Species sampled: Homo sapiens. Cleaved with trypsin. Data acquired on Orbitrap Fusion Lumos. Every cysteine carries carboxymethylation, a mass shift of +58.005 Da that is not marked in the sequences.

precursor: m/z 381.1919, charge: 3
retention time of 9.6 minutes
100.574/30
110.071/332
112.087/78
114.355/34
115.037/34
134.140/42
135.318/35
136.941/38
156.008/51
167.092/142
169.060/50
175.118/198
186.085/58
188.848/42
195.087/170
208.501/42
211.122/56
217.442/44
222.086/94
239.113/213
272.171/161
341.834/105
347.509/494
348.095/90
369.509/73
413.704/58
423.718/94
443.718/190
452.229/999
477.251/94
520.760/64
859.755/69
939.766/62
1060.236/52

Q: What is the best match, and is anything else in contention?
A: THGQSHYRR
P(correct): 0.99

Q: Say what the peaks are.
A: 110.071 H immonium; 112.087 R-NH3 immonium; 167.092 int HG-CO; 175.118 y1; 186.085 int GQ; 195.087 int HG; 239.113 b2; 347.509 y8(3+); 423.718 y6(2+); 443.718 y7-NH3(2+); 452.229 y7(2+); 477.251 y3-NH3; 520.760 y8(2+)